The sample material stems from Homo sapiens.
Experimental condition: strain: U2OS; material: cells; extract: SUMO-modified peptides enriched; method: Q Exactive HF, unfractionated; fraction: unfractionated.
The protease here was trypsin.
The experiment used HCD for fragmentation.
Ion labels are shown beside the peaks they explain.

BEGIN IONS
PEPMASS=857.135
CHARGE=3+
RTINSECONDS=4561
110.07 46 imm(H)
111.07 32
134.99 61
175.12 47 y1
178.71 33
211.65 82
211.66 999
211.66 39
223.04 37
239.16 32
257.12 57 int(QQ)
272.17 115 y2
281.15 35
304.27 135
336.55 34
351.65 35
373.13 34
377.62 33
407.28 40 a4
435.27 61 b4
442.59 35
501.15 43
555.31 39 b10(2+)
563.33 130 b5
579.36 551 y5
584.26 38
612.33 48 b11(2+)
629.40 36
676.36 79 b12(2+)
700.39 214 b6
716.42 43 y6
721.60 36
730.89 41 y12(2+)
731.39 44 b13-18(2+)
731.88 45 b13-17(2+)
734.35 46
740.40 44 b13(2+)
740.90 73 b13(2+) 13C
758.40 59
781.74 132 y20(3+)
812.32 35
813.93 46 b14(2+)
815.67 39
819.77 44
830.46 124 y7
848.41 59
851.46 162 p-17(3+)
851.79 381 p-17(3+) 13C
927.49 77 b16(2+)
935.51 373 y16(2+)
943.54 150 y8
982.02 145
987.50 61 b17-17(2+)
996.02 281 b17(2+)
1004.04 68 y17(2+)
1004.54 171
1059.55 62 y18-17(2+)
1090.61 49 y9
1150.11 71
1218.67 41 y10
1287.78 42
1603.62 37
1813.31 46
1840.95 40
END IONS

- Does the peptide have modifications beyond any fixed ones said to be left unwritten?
  None to report.

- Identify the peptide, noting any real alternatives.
  LLAHQHPQAINQQFLNHPPIPR (near certain)